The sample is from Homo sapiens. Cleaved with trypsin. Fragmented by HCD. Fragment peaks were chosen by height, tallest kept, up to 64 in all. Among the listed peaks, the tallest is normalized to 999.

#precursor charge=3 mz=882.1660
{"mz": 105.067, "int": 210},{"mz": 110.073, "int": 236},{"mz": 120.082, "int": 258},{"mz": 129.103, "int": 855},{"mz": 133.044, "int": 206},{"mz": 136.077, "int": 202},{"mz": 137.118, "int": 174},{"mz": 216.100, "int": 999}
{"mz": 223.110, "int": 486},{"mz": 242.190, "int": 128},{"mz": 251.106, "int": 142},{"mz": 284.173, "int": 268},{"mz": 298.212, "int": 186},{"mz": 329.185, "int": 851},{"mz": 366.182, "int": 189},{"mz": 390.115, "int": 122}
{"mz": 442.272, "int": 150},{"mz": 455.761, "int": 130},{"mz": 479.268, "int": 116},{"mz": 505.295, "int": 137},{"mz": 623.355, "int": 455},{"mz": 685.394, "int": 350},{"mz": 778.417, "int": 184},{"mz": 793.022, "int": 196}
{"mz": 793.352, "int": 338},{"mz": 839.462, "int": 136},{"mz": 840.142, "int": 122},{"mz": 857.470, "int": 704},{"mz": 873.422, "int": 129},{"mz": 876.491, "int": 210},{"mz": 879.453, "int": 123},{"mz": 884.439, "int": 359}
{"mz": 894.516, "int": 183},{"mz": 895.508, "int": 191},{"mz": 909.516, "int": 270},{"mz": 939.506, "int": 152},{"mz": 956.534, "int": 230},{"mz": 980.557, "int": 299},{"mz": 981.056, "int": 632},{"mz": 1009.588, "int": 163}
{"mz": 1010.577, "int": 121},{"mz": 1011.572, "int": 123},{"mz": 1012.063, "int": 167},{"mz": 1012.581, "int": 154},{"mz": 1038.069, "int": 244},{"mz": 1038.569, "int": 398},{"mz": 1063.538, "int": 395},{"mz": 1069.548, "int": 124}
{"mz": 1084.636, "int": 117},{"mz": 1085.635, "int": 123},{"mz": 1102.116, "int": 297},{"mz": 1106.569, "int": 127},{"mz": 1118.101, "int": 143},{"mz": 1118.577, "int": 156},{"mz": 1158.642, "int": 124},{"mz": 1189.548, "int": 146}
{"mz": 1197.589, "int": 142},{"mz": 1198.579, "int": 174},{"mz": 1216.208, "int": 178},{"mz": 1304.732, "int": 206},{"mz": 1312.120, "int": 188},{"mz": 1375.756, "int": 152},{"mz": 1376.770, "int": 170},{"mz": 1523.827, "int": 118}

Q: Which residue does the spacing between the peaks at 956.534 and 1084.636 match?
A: Difference 128.102, in line with lysine (K) (residue mass 128.095).

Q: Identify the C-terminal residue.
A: Lysine, written K.

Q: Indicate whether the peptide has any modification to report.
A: No modification to report.

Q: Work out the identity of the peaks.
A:
- imm. H, 110.07
- imm. F, 120.08
- y1-H2O, 129.10
- imm. Y, 136.08
- b2, 216.10
- int LK, 242.19
- y2, 284.17
- b3, 329.19
- b4, 442.27
- b8(2+), 455.76
- b9(2+), 505.30
- y5, 623.36
- b6, 685.39
- y7-H2O, 839.46
- y7, 857.47
- parent-NH3(3+), 876.49
- b16(2+), 894.52
- y8-NH3, 939.51
- y8, 956.53
- y17(2+), 980.56
- y17(2+) 13C, 981.06
- b9, 1009.59
- b18(2+), 1011.57
- y18(2+), 1038.07
- y18(2+) 13C, 1038.57
- y9, 1084.64
- y9 13C, 1085.64
- y19(2+), 1102.12
- y20(2+), 1158.64
- y11, 1304.73
- y12, 1375.76
- y12 13C, 1376.77

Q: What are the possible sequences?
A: SQLLKDPQVLFAGYKVPHPLEHK
Estimated confidence: 99%

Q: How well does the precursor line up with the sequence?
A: Taking 882.1585 as the calculated m/z, the error equals +8.5 ppm.